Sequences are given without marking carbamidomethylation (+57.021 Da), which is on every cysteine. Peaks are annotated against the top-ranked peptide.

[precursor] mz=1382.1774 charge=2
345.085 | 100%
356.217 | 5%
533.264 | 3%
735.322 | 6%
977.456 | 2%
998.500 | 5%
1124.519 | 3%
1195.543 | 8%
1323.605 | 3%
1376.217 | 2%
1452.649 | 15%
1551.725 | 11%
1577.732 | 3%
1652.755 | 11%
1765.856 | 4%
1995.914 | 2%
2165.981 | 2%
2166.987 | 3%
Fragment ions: {"1452.649": "y13", "1652.755": "y15", "1551.725": "y14", "1195.543": "y11", "735.322": "y7", "998.500": "b9", "356.217": "b3", "1765.856": "y16", "1124.519": "y10", "533.264": "y5", "1323.605": "y12", "2166.987": "y20 iso1", "1995.914": "y18", "977.456": "y9", "2165.981": "y20"}
Match: ILEIEGLDDLTVEQAFELSDASAER
Confidence: 99%
Also possible: n/a
PTMs: none
Molecular formula: C119H191N29O46
Precursor mass error: -3.5 ppm
Share of listed intensity explained: 44%
Source protein: Aconitate hydratase B (acnB, Q88KF1)
Species: Pseudomonas putida
Observed mass: 2762.340 Da
Order not fixed by the main ion series: I1-E3, I4-E5, G6-L7, E17-L18, S19-D20, A21-R25

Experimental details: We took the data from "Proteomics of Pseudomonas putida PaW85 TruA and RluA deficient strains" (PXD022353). Organism of origin: Pseudomonas putida KT2440. The sample: strain: PaW85 (KT2440 isogenic); material: whole cells; genotype: wild type; medium: M9 glucose + casamino acids; time: mid-log phase. The digestion used trypsin. Instrument used: LTQ Orbitrap XL.